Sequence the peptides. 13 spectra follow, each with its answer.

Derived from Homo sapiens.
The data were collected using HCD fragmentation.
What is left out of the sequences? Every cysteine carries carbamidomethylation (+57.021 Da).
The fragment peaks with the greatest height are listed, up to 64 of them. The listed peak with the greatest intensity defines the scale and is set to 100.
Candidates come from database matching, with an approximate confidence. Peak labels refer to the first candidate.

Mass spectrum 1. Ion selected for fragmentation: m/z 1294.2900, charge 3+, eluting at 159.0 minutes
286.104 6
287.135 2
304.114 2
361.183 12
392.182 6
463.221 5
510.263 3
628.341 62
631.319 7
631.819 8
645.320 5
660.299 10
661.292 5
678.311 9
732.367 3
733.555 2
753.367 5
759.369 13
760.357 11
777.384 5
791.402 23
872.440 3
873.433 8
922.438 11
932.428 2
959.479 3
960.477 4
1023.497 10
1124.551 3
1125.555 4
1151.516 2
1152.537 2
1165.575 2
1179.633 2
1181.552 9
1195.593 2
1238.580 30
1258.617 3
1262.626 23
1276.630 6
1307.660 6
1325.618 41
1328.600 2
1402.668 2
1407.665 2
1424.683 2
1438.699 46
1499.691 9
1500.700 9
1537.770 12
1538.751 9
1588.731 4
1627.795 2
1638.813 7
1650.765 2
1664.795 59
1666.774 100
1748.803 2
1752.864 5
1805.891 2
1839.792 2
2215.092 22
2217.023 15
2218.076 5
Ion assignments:
- 361.183: y3
- 392.182: internal-DLY
- 463.221: internal-DLYA
- 628.341: y6
- 753.367: b6
- 791.402: y7
- 922.438: y8
- 1023.497: y9
- 1124.551: y10
- 1181.552: y11
- 1238.580: y12
- 1325.618: y13
- 1438.699: y14
- 1537.770: y15
- 1666.774: b29-H2O(2+)
- 1748.803: y17-NH3
Putative peptide: YNSIM[+15.9949]KCDIDIRKDLYANNVLSGGTTMYPGIADR
ID confidence: 90%
Modifications: oxidation on M5 | Error: -2.9 ppm | Cleavages seen: 12 of 33 | Residues the ladder does not order: Y1-K6, C7-N19, P29-I31, A32-R34

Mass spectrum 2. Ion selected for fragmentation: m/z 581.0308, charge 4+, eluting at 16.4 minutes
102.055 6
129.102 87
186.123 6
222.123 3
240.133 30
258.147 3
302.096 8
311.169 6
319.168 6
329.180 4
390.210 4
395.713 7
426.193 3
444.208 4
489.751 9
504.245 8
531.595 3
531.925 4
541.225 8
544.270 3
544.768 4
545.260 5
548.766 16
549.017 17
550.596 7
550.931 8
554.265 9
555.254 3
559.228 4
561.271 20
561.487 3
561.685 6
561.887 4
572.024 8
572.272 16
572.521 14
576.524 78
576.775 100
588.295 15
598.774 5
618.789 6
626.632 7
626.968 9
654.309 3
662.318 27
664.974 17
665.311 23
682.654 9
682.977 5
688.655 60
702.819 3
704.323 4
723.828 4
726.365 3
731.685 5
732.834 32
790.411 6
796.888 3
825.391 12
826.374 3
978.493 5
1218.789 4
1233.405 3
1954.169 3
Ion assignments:
- 102.055: a1
- 186.123: internal-GK
- 240.133: b2-H2O
- 258.147: b2
- 302.096: internal-ADD
- 311.169: b3-H2O
- 319.168: y3
- 329.180: b3
- 390.210: y4
- 395.713: y8(2+)
- 426.193: b4-H2O
- 444.208: b4
- 489.751: y10(2+)
- 504.245: y5
- 531.595: y16(3+)
- 531.925: y16(3+) isotope
- 541.225: b5-H2O
- 545.260: y11-H2O(2+)
- 548.766: y22(4+)
- 549.017: y22(4+) isotope
- 550.596: y17(3+)
- 550.931: y17(3+) isotope
- 554.265: y11(2+)
- 559.228: b5
- 561.271: y6
- 576.524: precursor-H2O(4+)
- 576.775: precursor-NH3(4+)
- 588.295: y18(3+)
- 598.774: b12-H2O(2+)
- 618.789: y12(2+)
- 626.632: y19(3+)
- 626.968: y19(3+) isotope
- 654.309: b6-H2O
- 662.318: y7
- 664.974: y20(3+)
- 665.311: y20(3+) isotope
- 688.655: y21(3+)
- 704.323: y14(2+)
- 723.828: y15-H2O(2+)
- 732.834: y15(2+)
- 790.411: y8
- 796.888: y16(2+)
- 825.391: y17(2+)
- 978.493: y10
Putative peptide: EKADDLGKGGNEESTKTGNAGSR
ID confidence: 99%
Modifications: none | Error: +2.1 ppm | Cleavages seen: 18 of 22 | Species: Homo sapiens | Residues the ladder does not order: G10-N11, S14-T15, G21-R23

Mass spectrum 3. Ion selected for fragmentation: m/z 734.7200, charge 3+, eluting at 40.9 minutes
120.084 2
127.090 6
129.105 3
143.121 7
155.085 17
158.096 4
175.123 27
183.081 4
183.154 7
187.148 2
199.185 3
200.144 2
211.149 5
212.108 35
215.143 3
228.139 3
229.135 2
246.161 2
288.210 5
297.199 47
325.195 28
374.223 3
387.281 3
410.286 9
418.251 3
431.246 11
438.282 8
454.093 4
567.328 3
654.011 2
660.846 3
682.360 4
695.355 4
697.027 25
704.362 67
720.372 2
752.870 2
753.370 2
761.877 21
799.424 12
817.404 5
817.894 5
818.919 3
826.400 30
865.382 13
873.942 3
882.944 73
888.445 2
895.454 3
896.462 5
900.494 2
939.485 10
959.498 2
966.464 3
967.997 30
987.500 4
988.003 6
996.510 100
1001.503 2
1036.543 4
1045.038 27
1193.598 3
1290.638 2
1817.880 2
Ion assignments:
- 183.154: a2
- 211.149: b2
- 228.139: internal-IN
- 325.195: b4
- 660.846: y11(2+)
- 695.355: y12-H2O(2+)
- 697.027: y19(3+)
- 704.362: y12(2+)
- 752.870: y13-H2O(2+)
- 753.370: y13-NH3(2+)
- 761.877: y13(2+)
- 817.404: y14-H2O(2+)
- 817.894: y14-NH3(2+)
- 826.400: y14(2+)
- 873.942: y15-H2O(2+)
- 882.944: y15(2+)
- 939.485: y16(2+)
- 967.997: y17(2+)
- 987.500: y18-H2O(2+)
- 988.003: y18-NH3(2+)
- 996.510: y18(2+)
- 1045.038: y19(2+)
Putative peptide: IPGGIIEDSCVLRGVM[+15.9949]INKD
ID confidence: 90%
Modifications: oxidation on M16 | Error: +9.0 ppm | Cleavages seen: 9 of 19 | Species: Homo sapiens | Residues the ladder does not order: C10-D20

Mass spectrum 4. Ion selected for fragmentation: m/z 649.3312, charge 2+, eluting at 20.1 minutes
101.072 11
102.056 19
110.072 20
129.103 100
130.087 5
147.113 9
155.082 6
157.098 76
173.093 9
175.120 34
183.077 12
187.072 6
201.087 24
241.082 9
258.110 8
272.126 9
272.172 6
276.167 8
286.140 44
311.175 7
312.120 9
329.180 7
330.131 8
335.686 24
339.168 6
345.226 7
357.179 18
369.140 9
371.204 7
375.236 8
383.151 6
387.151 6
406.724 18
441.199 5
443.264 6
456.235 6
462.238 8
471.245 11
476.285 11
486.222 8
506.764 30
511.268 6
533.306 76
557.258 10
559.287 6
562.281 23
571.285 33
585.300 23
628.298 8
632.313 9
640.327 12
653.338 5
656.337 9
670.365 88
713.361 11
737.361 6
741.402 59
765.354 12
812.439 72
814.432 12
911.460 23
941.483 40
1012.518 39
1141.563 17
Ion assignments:
- 102.056: E immonium
- 110.072: H immonium
- 129.103: a1
- 157.098: b1
- 173.093: internal-EA-CO
- 175.120: y1
- 183.077: internal-EA-H2O
- 201.087: internal-EA
- 272.126: internal-AEA
- 276.167: y2
- 286.140: b2
- 312.120: internal-EAE-H2O
- 329.180: a3
- 330.131: internal-EAE
- 335.686: y6(2+)
- 339.168: b3-H2O
- 357.179: b3
- 371.204: y7(2+)
- 375.236: y3
- 406.724: y8(2+)
- 462.238: y9-H2O(2+)
- 471.245: y9(2+)
- 476.285: y4
- 486.222: b4
- 506.764: y10(2+)
- 533.306: y5
- 557.258: b5
- 571.285: y11(2+)
- 628.298: b6
- 640.327: precursor-H2O(2+)
- 653.338: y6-NH3
- 670.365: y6
- 737.361: a7
- 741.402: y7
- 765.354: b7
- 812.439: y8
- 941.483: y9
- 1012.518: y10
- 1141.563: y11
Putative peptide: [+43.0058]-IEAEAAHGTVTR
ID confidence: 99%
Modifications: carbamylation on the N-terminus | Error: +4.3 ppm | Cleavages seen: 11 of 11 | Species: Homo sapiens | Residues the ladder does not order: none

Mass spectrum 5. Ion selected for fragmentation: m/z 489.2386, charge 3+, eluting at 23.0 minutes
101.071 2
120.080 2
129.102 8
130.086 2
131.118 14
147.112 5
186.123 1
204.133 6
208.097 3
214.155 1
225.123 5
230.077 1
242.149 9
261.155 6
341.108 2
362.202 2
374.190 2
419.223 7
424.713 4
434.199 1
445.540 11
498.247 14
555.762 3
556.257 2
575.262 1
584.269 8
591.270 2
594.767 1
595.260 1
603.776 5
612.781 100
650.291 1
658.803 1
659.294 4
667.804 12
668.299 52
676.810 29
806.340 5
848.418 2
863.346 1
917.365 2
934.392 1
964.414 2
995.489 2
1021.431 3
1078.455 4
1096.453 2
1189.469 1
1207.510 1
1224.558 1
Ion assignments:
- 101.071: Q immonium
- 120.080: F immonium
- 129.102: y1-H2O
- 130.086: y1-NH3
- 147.112: y1
- 186.123: y2-H2O
- 204.133: y2
- 214.155: a2
- 225.123: b2-NH3
- 230.077: internal-GGD
- 242.149: b2
- 261.155: y3
- 362.202: y4
- 374.190: y8(2+)
- 419.223: y5
- 424.713: y9(2+)
- 498.247: y10(2+)
- 555.762: y11(2+)
- 575.262: y12-H2O(2+)
- 584.269: y12(2+)
- 591.270: y7
- 594.767: b12-NH3(2+)
- 603.776: y13-H2O(2+)
- 612.781: y13(2+)
- 667.804: y14-H2O(2+)
- 668.299: y14-NH3(2+)
- 676.810: y14(2+)
- 848.418: y9
- 995.489: y10
- 1224.558: y13
Putative peptide: IQGGDFTRGDGTGGK
ID confidence: 99%
Modifications: none | Error: -1.2 ppm | Cleavages seen: 13 of 14 | Species: Homo sapiens | Residues the ladder does not order: G9-D10

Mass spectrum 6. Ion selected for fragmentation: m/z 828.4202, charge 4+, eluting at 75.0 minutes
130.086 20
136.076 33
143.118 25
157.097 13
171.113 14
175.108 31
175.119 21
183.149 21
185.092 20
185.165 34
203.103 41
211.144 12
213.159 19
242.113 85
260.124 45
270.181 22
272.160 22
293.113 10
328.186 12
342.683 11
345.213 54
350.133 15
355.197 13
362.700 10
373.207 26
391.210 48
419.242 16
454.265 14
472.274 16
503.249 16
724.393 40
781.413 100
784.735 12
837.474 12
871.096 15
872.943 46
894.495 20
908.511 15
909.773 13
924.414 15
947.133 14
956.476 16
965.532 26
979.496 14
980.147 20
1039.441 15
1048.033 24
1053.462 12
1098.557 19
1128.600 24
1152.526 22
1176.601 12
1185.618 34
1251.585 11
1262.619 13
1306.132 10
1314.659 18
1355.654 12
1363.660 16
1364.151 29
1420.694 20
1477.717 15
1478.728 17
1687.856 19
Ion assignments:
- 136.076: Y immonium
- 175.108: a2
- 185.092: b2-H2O
- 203.103: b2
- 242.113: b3-H2O
- 260.124: b3
- 270.181: internal-GIV
- 272.160: internal-TGI
- 328.186: internal-VLD
- 345.213: a4
- 350.133: internal-YEG
- 355.197: b4-H2O
- 373.207: b4
- 419.242: y3
- 454.265: b5-H2O
- 472.274: b5
- 784.735: y21(3+)
- 837.474: y7
- 871.096: y24(3+)
- 947.133: y26(3+)
- 979.496: y17(2+)
- 980.147: y27(3+)
- 1048.033: y18(2+)
- 1098.557: y19(2+)
- 1176.601: y21(2+)
- 1262.619: y23(2+)
- 1306.132: y24(2+)
- 1363.660: y25(2+)
- 1364.151: y25(2+) isotope
Putative peptide: TTGIVLDSGDGVTHN[+0.9840]VPIYEGYALPHAIMRL
ID confidence: 90%
Modifications: deamidation on N15 | Error: -5.6 ppm | Cleavages seen: 13 of 30 | Residues the ladder does not order: G9-D10, G11-V12, N15-L24, P25-I28, M29-L31

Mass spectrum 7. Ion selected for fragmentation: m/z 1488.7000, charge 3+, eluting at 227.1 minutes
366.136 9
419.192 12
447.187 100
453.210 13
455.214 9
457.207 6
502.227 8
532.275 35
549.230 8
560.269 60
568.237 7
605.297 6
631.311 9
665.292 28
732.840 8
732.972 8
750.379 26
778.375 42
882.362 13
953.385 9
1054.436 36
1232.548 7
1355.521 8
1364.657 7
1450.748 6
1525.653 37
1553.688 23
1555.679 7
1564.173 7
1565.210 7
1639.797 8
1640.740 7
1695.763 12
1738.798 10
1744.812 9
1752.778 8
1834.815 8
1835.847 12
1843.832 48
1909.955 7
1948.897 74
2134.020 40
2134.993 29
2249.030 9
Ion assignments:
- 447.187: internal-PGEY
- 453.210: y3
- 502.227: b5
- 560.269: internal-PGEYI
- 568.237: y4
- 665.292: b6
- 750.379: a7
- 778.375: b7
- 882.362: y7
- 953.385: y8
- 1054.436: y9
- 1525.653: y13
- 1639.797: b30-NH3(2+)
- 1744.812: y31(2+)
- 1752.778: y15
- 1834.815: y16-NH3
- 1843.832: y33(2+)
- 1948.897: y17
- 2134.020: y19
- 2249.030: y20
Putative peptide: AFPGEYIPTVFDNYSANVMVDGKPVNLGLWDTAGQEDYDR
ID confidence: 90%
Modifications: none | Error: +2.0 ppm | Cleavages seen: 14 of 39 | Residues the ladder does not order: A1-E5, P8-T9, V10-V20, G22-K23, P24-V25, N26-L27, G28-D31, G34-E36, Y38-R40

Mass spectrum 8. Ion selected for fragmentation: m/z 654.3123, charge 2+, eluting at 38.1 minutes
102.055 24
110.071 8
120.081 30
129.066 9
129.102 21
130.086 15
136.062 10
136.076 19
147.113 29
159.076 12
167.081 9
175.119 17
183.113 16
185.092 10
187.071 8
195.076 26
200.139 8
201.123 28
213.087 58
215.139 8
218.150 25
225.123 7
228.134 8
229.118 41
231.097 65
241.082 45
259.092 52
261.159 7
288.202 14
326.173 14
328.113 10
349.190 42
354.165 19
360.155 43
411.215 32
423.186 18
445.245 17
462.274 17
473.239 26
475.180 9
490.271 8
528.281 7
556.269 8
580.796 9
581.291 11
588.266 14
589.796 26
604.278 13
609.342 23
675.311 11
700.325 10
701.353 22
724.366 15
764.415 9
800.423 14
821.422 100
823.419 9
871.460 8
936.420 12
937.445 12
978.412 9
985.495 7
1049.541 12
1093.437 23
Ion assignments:
- 102.055: a1
- 120.081: F immonium
- 129.102: y1-H2O
- 130.086: y1-NH3
- 147.113: y1
- 185.092: internal-DP-CO
- 200.139: y2-H2O
- 201.123: y2-NH3
- 213.087: internal-DP
- 218.150: y2
- 229.118: internal-LD
- 231.097: a2
- 241.082: b2-H2O
- 259.092: b2
- 261.159: internal-FI
- 326.173: internal-LDP
- 328.113: internal-DPD
- 349.190: y3
- 354.165: b3-H2O
- 360.155: internal-PDF
- 411.215: y7(2+)
- 445.245: y4-NH3
- 462.274: y4
- 473.239: internal-PDFI
- 475.180: internal-DPDF
- 589.796: y10(2+)
- 604.278: internal-PDFIM
- 609.342: y5
- 724.366: y6
- 821.422: y7
- 1049.541: y9
Putative peptide: EELDPDFIMAK
ID confidence: 99%
Modifications: none | Error: -1.1 ppm | Cleavages seen: 9 of 10 | Species: Homo sapiens | Residues the ladder does not order: L3-D4

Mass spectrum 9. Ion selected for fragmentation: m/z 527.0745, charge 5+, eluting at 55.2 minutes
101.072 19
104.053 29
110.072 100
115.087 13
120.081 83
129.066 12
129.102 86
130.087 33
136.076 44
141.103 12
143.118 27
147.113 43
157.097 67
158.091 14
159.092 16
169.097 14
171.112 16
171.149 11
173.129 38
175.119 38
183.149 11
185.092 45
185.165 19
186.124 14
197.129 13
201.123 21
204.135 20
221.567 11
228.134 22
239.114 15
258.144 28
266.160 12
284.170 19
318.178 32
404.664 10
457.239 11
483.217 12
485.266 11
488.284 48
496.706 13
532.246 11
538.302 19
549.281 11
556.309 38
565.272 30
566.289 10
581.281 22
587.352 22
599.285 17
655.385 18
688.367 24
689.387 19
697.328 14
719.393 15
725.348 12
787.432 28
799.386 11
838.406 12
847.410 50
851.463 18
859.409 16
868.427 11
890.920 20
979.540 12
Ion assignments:
- 110.072: H immonium
- 120.081: F immonium
- 129.102: y1-H2O
- 130.087: y1-NH3
- 147.113: y1
- 228.134: internal-AGV
- 258.144: b3
- 266.160: y2-H2O
- 284.170: y2
- 538.302: b7-H2O
- 556.309: b7
- 565.272: y14(3+)
- 688.367: y6
- 725.348: y12(2+)
- 787.432: y7
- 838.406: y14-H2O(2+)
- 847.410: y14(2+)
- 890.920: y15(2+)
Putative peptide: SGLVAAGVVPSPFEHCHVVTTTTHK
ID confidence: 90%
Modifications: only the fixed ones | Error: +3.3 ppm | Cleavages seen: 9 of 24 | Species: Homo sapiens | Residues the ladder does not order: S1-L3, V4-G7, V8-P10, P12-F13, E14-V18

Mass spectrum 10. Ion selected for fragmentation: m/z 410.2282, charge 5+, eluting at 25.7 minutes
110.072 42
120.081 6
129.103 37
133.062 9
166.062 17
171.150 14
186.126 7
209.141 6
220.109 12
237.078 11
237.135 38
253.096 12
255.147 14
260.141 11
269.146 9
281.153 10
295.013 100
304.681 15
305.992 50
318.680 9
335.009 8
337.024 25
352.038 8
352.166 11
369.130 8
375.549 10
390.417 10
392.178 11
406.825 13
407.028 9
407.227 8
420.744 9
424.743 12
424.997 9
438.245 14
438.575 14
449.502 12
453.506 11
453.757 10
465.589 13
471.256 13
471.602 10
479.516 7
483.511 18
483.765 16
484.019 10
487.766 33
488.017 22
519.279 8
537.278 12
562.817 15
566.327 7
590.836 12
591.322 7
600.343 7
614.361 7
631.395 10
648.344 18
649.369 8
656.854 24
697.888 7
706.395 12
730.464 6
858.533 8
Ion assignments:
- 110.072: H immonium
- 133.062: y1
- 209.141: a2
- 237.135: b2
- 260.141: b5-H2O(2+)
- 269.146: b5(2+)
- 318.680: b6(2+)
- 352.166: b3
- 375.549: y9(3+)
- 390.417: y17(5+)
- 406.825: precursor-NH3(5+)
- 407.028: precursor-NH3(5+) isotope
- 407.227: precursor-NH3(5+) 2nd isotope
- 438.245: y11(3+)
- 438.575: y11(3+) isotope
- 471.256: y12(3+)
- 519.279: b5-H2O
- 537.278: b5
- 562.817: y9(2+)
- 614.361: y5-NH3
- 631.395: y5
- 648.344: y11-NH3(2+)
- 656.854: y11(2+)
- 697.888: y12-NH3(2+)
- 706.395: y12(2+)
- 730.464: y6
- 858.533: y7
Putative peptide: VHDGKVVSTHEQVLRTKN
ID confidence: 99%
Modifications: none | Error: +3.7 ppm | Cleavages seen: 11 of 17 | Species: Homo sapiens | Residues the ladder does not order: G4-K5, S8-T9, H10-E11, L14-K17

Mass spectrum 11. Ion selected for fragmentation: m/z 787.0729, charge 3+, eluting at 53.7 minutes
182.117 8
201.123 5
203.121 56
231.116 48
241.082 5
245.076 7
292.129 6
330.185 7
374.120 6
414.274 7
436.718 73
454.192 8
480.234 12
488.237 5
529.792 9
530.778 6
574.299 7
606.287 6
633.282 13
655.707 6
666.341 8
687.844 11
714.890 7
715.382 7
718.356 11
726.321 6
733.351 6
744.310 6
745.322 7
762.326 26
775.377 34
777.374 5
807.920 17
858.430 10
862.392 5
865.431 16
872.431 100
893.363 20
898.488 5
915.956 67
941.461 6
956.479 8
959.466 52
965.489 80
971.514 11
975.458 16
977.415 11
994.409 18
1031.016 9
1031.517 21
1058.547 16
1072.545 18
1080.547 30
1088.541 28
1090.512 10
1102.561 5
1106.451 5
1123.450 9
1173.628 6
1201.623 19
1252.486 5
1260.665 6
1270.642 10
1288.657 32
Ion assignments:
- 201.123: internal-VT
- 203.121: internal-VM-CO
- 231.116: internal-VM
- 330.185: internal-VMV
- 414.274: y4
- 436.718: y9(2+)
- 480.234: y10(2+)
- 574.299: y5
- 714.890: y14(2+)
- 718.356: y7
- 775.377: y8
- 807.920: y16(2+)
- 865.431: y17(2+)
- 872.431: y9
- 915.956: y18(2+)
- 941.461: y10-H2O
- 956.479: y19-H2O(2+)
- 959.466: y10
- 965.489: y19(2+)
- 1031.016: y20(2+)
- 1031.517: y20(2+) isotope
- 1072.545: y11
- 1080.547: y21(2+)
Putative peptide: [+43.0058]-RVMVTDADRSILSPGGSCGPIK
ID confidence: 90%
Modifications: carbamylation on the N-terminus | Error: +7.8 ppm | Cleavages seen: 14 of 21 | Species: Homo sapiens | Residues the ladder does not order: A7-D8, R9-I11, G16-S17, G19-K22

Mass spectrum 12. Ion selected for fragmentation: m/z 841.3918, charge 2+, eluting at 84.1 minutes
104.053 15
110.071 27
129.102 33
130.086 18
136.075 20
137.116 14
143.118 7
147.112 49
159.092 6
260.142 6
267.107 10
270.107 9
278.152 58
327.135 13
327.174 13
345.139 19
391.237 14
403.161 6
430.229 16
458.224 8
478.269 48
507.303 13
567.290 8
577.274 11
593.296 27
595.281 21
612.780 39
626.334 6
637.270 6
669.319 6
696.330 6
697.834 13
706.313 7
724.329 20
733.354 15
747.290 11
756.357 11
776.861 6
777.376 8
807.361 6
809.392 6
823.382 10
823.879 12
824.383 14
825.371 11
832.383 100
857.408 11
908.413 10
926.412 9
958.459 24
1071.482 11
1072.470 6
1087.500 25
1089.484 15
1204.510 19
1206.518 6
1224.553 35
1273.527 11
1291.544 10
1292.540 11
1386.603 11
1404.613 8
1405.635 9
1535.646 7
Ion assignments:
- 104.053: M immonium
- 110.071: H immonium
- 129.102: y1-H2O
- 130.086: y1-NH3
- 136.075: Y immonium
- 147.112: y1
- 260.142: y2-H2O
- 267.107: internal-HE
- 270.107: b3-H2O
- 278.152: y2
- 345.139: b4
- 391.237: y3
- 430.229: a5
- 458.224: b5
- 478.269: y4
- 567.290: a6
- 577.274: b6-H2O
- 593.296: y5
- 595.281: b6
- 612.780: y10(2+)
- 637.270: b12-H2O(2+)
- 669.319: y11(2+)
- 696.330: a7
- 697.834: y12(2+)
- 706.313: b7-H2O
- 724.329: b7
- 733.354: y13(2+)
- 756.357: y6
- 776.861: y14(2+)
- 807.361: b8-H2O
- 825.371: b8
- 832.383: precursor-H2O(2+)
- 857.408: y7
- 908.413: b9-H2O
- 926.412: b9
- 958.459: y8
- 1071.482: b10-H2O
- 1087.500: y9
- 1089.484: b10
- 1204.510: b11
- 1224.553: y10
- 1273.527: b12-H2O
- 1291.544: b12
- 1292.540: b12 isotope
- 1386.603: b13-H2O
- 1404.613: b13
Putative peptide: ESAGIHETTYN[+0.9840]SIMK
ID confidence: 99%
Modifications: deamidation on N11 | Error: +1.5 ppm | Cleavages seen: 14 of 14 | Residues the ladder does not order: none

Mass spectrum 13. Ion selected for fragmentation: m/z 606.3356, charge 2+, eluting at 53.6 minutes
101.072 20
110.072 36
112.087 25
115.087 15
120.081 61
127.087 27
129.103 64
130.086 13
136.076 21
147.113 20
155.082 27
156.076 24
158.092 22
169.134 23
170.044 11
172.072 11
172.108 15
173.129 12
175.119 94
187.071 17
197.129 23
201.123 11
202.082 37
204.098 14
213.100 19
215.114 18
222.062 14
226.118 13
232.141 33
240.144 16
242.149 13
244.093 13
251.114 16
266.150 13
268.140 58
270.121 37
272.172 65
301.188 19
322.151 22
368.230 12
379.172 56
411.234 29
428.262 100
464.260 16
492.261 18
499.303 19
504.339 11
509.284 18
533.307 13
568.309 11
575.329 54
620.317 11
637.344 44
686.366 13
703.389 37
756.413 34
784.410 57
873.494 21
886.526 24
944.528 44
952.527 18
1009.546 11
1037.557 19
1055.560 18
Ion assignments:
- 101.072: Q immonium
- 112.087: R-NH3 immonium
- 120.081: F immonium
- 158.092: y1-NH3
- 169.134: internal-PV-CO
- 175.119: y1
- 197.129: internal-PV
- 215.114: y2-NH3
- 232.141: y2
- 240.144: a2
- 242.149: internal-LQ
- 251.114: b2-NH3
- 268.140: b2
- 322.151: b3-NH3
- 379.172: b4-NH3
- 411.234: y4-NH3
- 428.262: y4
- 464.260: y9-NH3(2+)
- 492.261: b5-NH3
- 509.284: b5
- 575.329: y5
- 620.317: b6-NH3
- 637.344: b6
- 686.366: y6-NH3
- 703.389: y6
- 756.413: a7
- 784.410: b7
- 873.494: y8
- 944.528: y9
- 1037.557: b10
Putative peptide: [-17.0265]-QRAGLQFPVGR
ID confidence: 99%
Modifications: cyclisation to pyroglutamate on the N-terminus | Error: -0.4 ppm | Cleavages seen: 7 of 10 | Residues the ladder does not order: Q1-R2, G4-L5, P8-V9